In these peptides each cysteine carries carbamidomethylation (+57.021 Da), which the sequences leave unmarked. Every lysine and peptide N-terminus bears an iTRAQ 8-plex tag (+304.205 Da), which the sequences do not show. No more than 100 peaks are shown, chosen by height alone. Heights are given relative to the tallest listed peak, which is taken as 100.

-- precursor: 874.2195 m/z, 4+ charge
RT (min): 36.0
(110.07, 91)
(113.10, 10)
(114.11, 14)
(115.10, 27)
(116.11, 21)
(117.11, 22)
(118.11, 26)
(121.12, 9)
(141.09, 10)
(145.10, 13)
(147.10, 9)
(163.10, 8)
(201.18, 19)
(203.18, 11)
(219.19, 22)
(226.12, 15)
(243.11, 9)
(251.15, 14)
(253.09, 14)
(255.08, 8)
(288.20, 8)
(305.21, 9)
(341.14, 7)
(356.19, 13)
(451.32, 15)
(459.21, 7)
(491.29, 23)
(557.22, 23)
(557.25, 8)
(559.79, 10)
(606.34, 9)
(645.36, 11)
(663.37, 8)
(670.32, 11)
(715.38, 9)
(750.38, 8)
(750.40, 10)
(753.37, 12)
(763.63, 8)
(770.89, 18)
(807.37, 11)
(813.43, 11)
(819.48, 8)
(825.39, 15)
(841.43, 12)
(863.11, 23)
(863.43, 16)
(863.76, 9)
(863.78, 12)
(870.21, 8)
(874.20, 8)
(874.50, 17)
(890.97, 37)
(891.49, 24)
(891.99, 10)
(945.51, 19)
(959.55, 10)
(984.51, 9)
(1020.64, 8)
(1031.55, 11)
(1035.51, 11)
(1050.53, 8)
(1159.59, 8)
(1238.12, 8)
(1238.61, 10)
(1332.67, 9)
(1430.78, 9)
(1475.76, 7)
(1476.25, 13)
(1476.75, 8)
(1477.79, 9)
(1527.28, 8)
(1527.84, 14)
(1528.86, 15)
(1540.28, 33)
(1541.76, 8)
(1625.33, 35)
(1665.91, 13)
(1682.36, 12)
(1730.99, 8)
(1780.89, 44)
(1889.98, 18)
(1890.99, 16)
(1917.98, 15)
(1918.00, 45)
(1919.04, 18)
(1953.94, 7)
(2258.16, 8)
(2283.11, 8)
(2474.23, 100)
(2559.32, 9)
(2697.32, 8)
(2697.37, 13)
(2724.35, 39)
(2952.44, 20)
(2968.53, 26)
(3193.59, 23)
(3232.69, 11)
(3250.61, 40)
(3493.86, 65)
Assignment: WMQPDRPTLVHDHPQDTDLHLNQLGLL - 99%
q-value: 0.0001
Precursor neutral mass: 3492.849 Da
Ions assigned: 1020.64 = y9, 491.29 = b1, 750.38 = b3, 559.79 = b6^2, 715.38 = b9^2, 1528.86 = b10, 1665.91 = b11, 1780.89 = b12, 890.97 = b12^2, 1917.98 = b13, 2258.16 = b16, 753.37 = b16^3, 2474.23 = b18, 825.39 = b18^3, 863.11 = b19^3, 2724.35 = b20, 984.51 = b22^3, 1540.28 = b23^2, 1625.33 = b25^2, 1889.98 = a13, 557.22 = PQDTD internal, 113.10 = reporter, 114.11 = reporter, 115.10 = reporter, 116.11 = reporter, 117.11 = reporter, 118.11 = reporter, 121.12 = reporter, 1890.99 = a13+i

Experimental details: The sample is from Arachis hypogaea. Recorded for this sample: run type: fraction series; material: shell; extract: high-pH reversed-phase peptide fraction; itraq channels: mixed treatment conditions. The proteins had been digested by trypsin. Instrument = TripleTOF 5600.